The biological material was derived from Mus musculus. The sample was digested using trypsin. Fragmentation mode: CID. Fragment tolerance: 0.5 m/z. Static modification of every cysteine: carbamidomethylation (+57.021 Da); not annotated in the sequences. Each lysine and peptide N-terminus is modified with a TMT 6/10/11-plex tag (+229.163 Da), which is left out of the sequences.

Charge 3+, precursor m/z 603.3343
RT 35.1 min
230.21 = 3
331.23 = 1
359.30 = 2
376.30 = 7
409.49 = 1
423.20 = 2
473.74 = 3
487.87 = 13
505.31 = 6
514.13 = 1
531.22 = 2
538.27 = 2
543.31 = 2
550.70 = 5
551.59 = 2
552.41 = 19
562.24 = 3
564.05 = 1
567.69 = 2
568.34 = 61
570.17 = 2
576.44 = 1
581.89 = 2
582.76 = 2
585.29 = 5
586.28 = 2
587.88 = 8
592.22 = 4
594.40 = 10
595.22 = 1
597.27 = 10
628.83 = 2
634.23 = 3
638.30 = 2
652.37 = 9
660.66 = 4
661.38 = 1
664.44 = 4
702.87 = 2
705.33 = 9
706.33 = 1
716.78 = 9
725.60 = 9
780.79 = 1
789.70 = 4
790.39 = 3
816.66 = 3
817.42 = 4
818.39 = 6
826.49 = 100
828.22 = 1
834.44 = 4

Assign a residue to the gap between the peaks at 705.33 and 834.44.
A difference of 129.11 is observed; it matches glutamate (E), residue mass 129.04.

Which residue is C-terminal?
Lysine, K.

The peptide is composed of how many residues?
The peptide has 9 residues.

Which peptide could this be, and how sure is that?
EEKEEAEEK
Match confidence: confident

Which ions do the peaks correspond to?
376.30 [y1] | 505.31 [y2] | 634.23 [y3] | 705.33 [y4] | 834.44 [y5] | 725.60 [y8++] | 487.87 [b4++] | 552.41 [b5++] | 587.88 [b6++] | 543.31 [b5-H2O++] | 597.27 [p-H2O+++] | 706.33 [y4 isotope]

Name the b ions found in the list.
b4, b5 and b6.

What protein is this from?
Neurofilament medium polypeptide (Nefm, P08553), residues 485 to 493.

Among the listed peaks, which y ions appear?
y1, y2, y3, y4, y5 and y8.